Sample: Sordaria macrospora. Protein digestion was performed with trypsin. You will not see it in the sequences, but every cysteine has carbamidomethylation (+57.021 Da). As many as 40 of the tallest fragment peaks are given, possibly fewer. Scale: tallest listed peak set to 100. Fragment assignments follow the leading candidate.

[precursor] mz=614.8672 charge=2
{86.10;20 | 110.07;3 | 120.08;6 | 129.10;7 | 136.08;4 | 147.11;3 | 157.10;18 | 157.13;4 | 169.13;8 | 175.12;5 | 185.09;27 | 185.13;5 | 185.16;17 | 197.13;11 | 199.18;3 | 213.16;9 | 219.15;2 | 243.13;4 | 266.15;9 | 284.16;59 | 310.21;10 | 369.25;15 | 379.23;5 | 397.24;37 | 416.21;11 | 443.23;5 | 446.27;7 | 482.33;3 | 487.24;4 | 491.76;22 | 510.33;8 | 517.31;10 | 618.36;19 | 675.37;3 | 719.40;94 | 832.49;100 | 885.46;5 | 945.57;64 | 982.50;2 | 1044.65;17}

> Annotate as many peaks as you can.
* 175.12 = y1 +R
* 446.27 = y4 +VTA
* 517.31 = y5 +A
* 618.36 = y6 +T
* 719.40 = y7 +T
* 832.49 = y8 +I
* 945.57 = y9 +L
* 1044.65 = y10 +V
* 185.09 = b2 +SP
* 284.16 = b3 +V
* 397.24 = b4 +L
* 510.33 = b5 +I
* 266.15 = b3-18
* 379.23 = b4-18
* 157.10 = a2
* 369.25 = a4
* 482.33 = a5
* 169.13 = int. PV-28
* 185.16 = int. VL-28
* 197.13 = int. PV
* 213.16 = int. VL
* 310.21 = int. PVL
* 86.10 = immonium L/I

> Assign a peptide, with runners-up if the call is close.
SPVLITTAVTAR
Match confidence: very high

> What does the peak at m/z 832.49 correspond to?
The peak at m/z 832.49 comes from y8, that is, the last 8 residues (ITTAVTAR), charge 1+.